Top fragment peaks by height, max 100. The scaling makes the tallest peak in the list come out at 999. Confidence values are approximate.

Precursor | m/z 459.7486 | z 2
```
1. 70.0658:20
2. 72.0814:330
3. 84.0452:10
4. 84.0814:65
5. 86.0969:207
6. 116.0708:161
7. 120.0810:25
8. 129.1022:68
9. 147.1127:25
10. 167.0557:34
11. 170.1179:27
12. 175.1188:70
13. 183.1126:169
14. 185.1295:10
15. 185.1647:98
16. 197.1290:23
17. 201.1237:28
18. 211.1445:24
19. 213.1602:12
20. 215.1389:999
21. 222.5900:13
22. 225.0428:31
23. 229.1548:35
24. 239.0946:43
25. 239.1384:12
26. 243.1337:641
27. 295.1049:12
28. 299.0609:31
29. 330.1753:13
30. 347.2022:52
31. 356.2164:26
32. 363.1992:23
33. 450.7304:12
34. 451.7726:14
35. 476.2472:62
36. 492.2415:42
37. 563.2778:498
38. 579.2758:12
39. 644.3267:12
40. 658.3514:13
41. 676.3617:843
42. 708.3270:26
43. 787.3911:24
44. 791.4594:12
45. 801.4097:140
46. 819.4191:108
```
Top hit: VE[+14.0157]LSETAR (fairly confident)
Elemental formula: C38H67N11O15; Calculated monoisotopic mass: 917.4818 Da; Precursor error: +0.9 ppm; Explained intensity: 82%; Bond coverage: 6 of 7
Assignments:
ion	m/z
imm V	72.08
imm E-18	84.05
imm L/I	86.10
y1	175.12
int(LS-18)	183.11
int(LS)	201.12
a2	215.14
b2	243.13
y3-17	330.18
y3	347.20
b3	356.22
y4	476.25
y5	563.28
y6-18	658.35
y6	676.36
y7-18	801.41
y7	819.42

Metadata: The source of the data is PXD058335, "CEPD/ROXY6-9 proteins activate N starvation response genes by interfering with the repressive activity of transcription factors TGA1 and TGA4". In terms of species, the sample is from Arabidopsis thaliana. Sample conditions: strain: Col-0; material: root; treatment: biotin 150 µM, 1 h; extract: streptavidin pull-down of biotinylated proteins. Protein cleavage by trypsin. Spectrometer: Q Exactive HF. Fragment peaks have been charge-reduced to 1+ wherever their charge could be determined.